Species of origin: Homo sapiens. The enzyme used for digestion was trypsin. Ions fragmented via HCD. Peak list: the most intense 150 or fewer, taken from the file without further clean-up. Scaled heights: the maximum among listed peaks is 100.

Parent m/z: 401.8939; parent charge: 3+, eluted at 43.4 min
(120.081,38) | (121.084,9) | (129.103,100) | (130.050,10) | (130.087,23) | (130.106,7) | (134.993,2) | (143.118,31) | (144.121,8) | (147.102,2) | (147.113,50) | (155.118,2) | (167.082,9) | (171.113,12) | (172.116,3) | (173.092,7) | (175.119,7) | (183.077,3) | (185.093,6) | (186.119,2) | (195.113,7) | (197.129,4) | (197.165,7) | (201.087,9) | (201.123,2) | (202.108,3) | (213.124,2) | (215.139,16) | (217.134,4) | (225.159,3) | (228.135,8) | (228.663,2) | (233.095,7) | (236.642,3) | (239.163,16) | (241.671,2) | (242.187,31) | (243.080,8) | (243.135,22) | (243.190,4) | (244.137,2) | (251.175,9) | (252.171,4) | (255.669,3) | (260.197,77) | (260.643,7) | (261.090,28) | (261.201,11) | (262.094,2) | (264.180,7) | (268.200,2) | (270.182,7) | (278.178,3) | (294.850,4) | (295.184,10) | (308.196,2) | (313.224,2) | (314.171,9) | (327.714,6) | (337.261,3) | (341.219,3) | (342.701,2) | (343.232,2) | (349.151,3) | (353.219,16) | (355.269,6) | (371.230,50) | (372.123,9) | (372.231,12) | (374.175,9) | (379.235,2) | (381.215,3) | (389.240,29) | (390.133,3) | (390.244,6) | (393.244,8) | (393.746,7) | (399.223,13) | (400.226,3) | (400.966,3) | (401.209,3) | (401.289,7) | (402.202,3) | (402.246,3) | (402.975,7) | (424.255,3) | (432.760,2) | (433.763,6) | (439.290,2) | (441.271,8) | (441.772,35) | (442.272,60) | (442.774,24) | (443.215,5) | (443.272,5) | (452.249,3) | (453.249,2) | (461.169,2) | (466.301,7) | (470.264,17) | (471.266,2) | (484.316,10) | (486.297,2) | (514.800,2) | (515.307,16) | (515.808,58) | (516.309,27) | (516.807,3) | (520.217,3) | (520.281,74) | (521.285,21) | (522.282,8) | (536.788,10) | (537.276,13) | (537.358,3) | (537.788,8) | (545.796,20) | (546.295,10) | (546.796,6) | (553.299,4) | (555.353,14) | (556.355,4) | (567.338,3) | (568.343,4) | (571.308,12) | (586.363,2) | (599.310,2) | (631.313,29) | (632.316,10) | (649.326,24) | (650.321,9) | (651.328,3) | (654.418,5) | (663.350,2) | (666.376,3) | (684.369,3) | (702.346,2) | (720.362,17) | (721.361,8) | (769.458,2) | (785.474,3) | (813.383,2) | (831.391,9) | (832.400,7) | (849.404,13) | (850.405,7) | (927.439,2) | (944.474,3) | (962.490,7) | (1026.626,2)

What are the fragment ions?
- 129.10: y1-H2O+
- 130.09: y1-NH3+
- 130.11: y1-H2O+ 13C
- 147.11: y1+
- 173.09: EA-CO internal
- 183.08: EA-H2O internal
- 186.12: y3-H2O++
- 201.09: EA internal
- 215.14: LE-CO internal
- 225.16: b2-NH3+
- 233.10: EM-CO internal
- 242.19: b2+
- 243.08: EM-H2O internal
- 243.14: LE internal
- 243.19: b2+ 13C
- 244.14: LE internal 13C
- 260.20: y2+
- 260.64: y4++
- 261.09: EM internal
- 261.20: y2+ 13C
- 262.09: EM internal 13C
- 278.18: b5++
- 314.17: LEA internal
- 337.26: b3-H2O+
- 342.70: b6++
- 355.27: b3+
- 371.23: y3-H2O+
- 372.12: EME-H2O internal
- 372.23: y3-H2O+ 13C
- 374.18: MEL internal
- 389.24: y3+
- 390.13: EME internal
- 390.24: y3+ 13C
- 443.22: LEAE internal
- 461.17: EAEM internal
- 466.30: b4-H2O+
- 484.32: b4+
- 520.28: y4+
- 521.29: y4+ 13C
- 536.79: y9-H2O++
- 537.28: y9-NH3++
- 545.80: y9++
- 546.30: y9++ 13C
- 546.80: y9++ 13C2
- 555.35: b5+
- 556.36: b5+ 13C
- 631.31: y5-H2O+
- 632.32: y5-H2O+ 13C
- 649.33: y5+
- 702.35: y6-H2O+
- 720.36: y6+
- 721.36: y6+ 13C
- 831.39: y7-H2O+
- 832.40: y7-H2O+ 13C
- 849.40: y7+
- 850.41: y7+ 13C
- 944.47: b8+
- 962.49: y8+

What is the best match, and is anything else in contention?
LKLEAEMELK (confident)